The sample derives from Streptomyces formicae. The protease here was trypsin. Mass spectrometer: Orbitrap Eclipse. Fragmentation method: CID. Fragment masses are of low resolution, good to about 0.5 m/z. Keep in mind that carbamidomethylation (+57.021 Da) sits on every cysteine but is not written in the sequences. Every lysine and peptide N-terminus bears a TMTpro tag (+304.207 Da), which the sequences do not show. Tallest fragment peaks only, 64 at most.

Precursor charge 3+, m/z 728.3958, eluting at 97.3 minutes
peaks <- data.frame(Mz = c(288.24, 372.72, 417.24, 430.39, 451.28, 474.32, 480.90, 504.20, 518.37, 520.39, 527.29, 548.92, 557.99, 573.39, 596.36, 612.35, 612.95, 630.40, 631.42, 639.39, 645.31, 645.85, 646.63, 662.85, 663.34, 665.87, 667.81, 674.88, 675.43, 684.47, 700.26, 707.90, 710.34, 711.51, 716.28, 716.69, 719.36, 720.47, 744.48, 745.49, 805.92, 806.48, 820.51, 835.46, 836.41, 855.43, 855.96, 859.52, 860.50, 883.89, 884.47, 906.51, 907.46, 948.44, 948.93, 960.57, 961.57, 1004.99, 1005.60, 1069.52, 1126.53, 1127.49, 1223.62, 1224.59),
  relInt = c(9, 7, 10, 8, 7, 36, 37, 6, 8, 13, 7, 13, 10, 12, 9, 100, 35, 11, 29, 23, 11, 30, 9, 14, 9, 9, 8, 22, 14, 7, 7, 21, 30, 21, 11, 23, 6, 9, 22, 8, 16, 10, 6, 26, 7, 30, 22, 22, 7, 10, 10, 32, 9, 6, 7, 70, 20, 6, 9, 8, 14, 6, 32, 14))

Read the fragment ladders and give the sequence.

The neutral mass calculated from the precursor m/z 728.3958 and charge 3+ is 2182.166 Da.

Reading from the C-terminal end, the y series starts at water plus a proton (19.018):
y2 288.24: +269.22 = a gap that fits L/I + R (order open)
y3 417.24: +129.00 = E
y4 474.32: +57.08 = G
y5 573.39: +99.07 = V
y7 835.46: +262.07 = a gap that fits D + F, or D + M(+15.99), or M + M, or V + Y (order open)
y8 906.51: +71.05 = A
y9 1069.52: +163.01 = Y
y10 1126.53: +57.01 = G
y11 1223.62: +97.09 = P
Remaining mass between the last y ion and MH+: 959.55 = a gap, left open

Series: b; read from: N-terminus; start: a proton (1.007):
b2 518.37: +517.36 = a gap that fits G + R, or N + V, after taking off the terminal +304.21 (order open)
b3 631.42: +113.05 = L/I
b4 744.48: +113.06 = L/I
b5 859.52: +115.04 = D
b6 960.57: +101.05 = T

Result: <517.36>LLDTPGYA<262.07>VGE<269.22>, incomplete where a mass is shown. Leu and Ile weigh the same, so both are written L.

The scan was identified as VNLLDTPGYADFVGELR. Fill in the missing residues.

517.36: (+304.21)-VN, 517.318 by calculation
262.07: DF, 262.095 by calculation
269.22: LR, 269.185 by calculation
Calculated mass 2182.159 Da; observed 2182.166 Da.

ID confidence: 0.99
Marked peaks:
288.24  y2
417.24  y3
474.32  y4
573.39  y5
835.46  y7
906.51  y8
1069.52  y9
1126.53  y10
1223.62  y11
612.35  y11^2
662.85  y12^2
518.37  b2
631.42  b3
744.48  b4
372.72  b4^2
859.52  b5
430.39  b5^2
960.57  b6
480.90  b6^2
557.99  b8^2
639.39  b9^2
674.88  b10^2
805.92  b12^2
855.43  b13^2
883.89  b14^2
948.44  b15^2
1004.99  b16^2
548.92  b8-18^2
630.40  b9-18^2
665.87  b10-18^2
720.47  y6 or y13^2
745.49  b4 isotope
836.41  y7 isotope
860.50  b5 isotope
907.46  y8 isotope
961.57  b6 isotope
1127.49  y10 isotope
1224.59  y11 isotope